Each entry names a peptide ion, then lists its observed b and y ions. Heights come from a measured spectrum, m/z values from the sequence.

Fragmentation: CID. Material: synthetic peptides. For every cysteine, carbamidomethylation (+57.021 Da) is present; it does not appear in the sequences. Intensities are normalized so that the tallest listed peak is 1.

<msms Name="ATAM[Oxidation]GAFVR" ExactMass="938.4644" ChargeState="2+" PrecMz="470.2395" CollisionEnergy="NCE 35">
<mass>384.197 549.314 767.387 696.350 421.256 434.721 391.165 348.679 274.187 175.119 492.293 173.092 519.223 448.186 765.360 666.292 244.129 275.161</mass>
<height>1.000 0.510 0.310 0.270 0.230 0.210 0.130 0.100 0.090 0.080 0.070 0.060 0.060 0.050 0.050 0.030 0.010 0.010</height>
<ann>"y7 2+" "y5" "y7" "y6" "y3" "y8 2+" "b4" "y6 2+" "y2" "y1" "y4" "b2" "b6" "b5" "b8" "b7" "b3" "y5 2+"</ann>
</msms>

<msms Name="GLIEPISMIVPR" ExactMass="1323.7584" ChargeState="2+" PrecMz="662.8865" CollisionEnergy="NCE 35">
<mass>912.534 1053.601 272.172 413.239 371.240 954.533 456.770 1041.576 577.834 284.197 521.292 702.397 484.324 615.365 623.376 634.376 710.408 841.449 815.481 1150.654 1154.660 510.292</mass>
<height>1.000 0.410 0.310 0.260 0.230 0.210 0.190 0.190 0.150 0.090 0.090 0.090 0.080 0.080 0.070 0.070 0.050 0.050 0.030 0.020 0.020 0.010</height>
<ann>"y8" "b10" "y2" "b4" "y3" "b9" "y8 2+" "y9" "y10 2+" "b3" "y9 2+" "y6" "y4" "y5" "b6" "y11 2+" "b7" "b8" "y7" "b11" "y10" "b5"</ann>
</msms>

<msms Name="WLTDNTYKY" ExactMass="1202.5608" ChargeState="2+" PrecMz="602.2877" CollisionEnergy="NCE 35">
<mass>904.405 300.171 310.176 1022.494 803.357 894.399 688.330 1017.489 182.081 401.218 473.239 516.245 574.287 511.751 731.336 630.288</mass>
<height>1.000 0.210 0.110 0.110 0.100 0.090 0.080 0.070 0.050 0.050 0.050 0.040 0.030 0.020 0.020 0.010</height>
<ann>"y7" "b2" "y2" "b8" "y6" "b7" "y5" "y8" "y1" "b3" "y3" "b4" "y4" "b8 2+" "b6" "b5"</ann>
</msms>

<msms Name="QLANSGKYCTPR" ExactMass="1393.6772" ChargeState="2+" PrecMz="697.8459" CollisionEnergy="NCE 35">
<mass>577.275 1153.542 881.430 633.817 533.250 968.462 1082.505 541.756 373.219 272.172 242.150 824.408 862.442 1220.573 313.187 484.735 1123.520 427.230 1022.472 511.740 514.262 571.283 610.790</mass>
<height>1.000 0.698 0.558 0.535 0.419 0.395 0.395 0.256 0.233 0.209 0.163 0.163 0.163 0.163 0.093 0.093 0.093 0.070 0.070 0.047 0.047 0.047 0.047</height>
<ann>"y10 2+" "y10" "y7" "y11 2+" "y4" "y8" "y9" "y9 2+" "y3" "y2" "b2" "y6" "b8" "b11" "b3" "y8 2+" "b10" "b4" "b9" "b9 2+" "b5" "b6" "b11 2+"</ann>
</msms>

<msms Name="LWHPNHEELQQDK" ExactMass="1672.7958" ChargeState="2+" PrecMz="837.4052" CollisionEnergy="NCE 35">
<mass>1237.581 687.823 437.230 764.352 1140.528 631.341 1026.485 619.294 1284.612 1043.469 1156.553 760.384 785.384 914.427 780.863 889.426 1412.671 262.140 390.198 518.257 642.810 706.839 1374.640 393.196 648.325 1527.698 300.171</mass>
<height>1.000 0.540 0.440 0.220 0.110 0.100 0.100 0.090 0.090 0.080 0.080 0.060 0.060 0.060 0.050 0.050 0.040 0.030 0.030 0.030 0.030 0.030 0.030 0.020 0.020 0.020 0.010</height>
<ann>"y10" "y11 2+" "b3" "b12 2+" "y9" "y5" "y8" "y10 2+" "b10" "b8" "b9" "y6" "b6" "b7" "y12 2+" "y7" "b11" "y2" "y3" "y4" "b10 2+" "b11 2+" "y11" "b6 2+" "b5" "b12" "b2"</ann>
</msms>